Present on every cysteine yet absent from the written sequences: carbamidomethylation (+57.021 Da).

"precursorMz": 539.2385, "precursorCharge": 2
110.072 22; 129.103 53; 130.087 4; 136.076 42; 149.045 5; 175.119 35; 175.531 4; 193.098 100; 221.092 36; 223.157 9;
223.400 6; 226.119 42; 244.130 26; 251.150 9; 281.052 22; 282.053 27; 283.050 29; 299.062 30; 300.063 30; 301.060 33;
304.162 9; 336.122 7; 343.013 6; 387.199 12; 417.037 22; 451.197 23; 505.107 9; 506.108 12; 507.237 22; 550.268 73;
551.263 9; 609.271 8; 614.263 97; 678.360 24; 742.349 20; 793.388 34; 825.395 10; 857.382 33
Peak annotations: 175.119 = y1, 304.162 = y2, 451.197 = y3, 614.263 = y4, 742.349 = y5, 857.382 = y6, 221.092 = b2, 336.122 = b3, 387.199 = y3-CH4SO, 678.360 = y5-CH4SO, 793.388 = y6-CH4SO, 609.271 = b5-H2O, 193.098 = a2, 507.237 = p-CH4SO(2+), 244.130 = internal DK, 136.076 = immonium Y
Leading candidate: GYDKYM[+15.9949]ER (0.99)
Modifications: oxidation on M6
Molecular formula: C46H68N12O16S
Precursor mass error: +2.6 ppm
Matched intensity: 53%
Protein: Leucine-rich repeat-containing protein 57 (LRRC57, Q8N9N7)
Species: Homo sapiens
Measured neutral mass: 1076.462 Da
Order not shown by the fragments: G1-Y2

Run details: Sample: Homo sapiens. The method of fragmentation was HCD.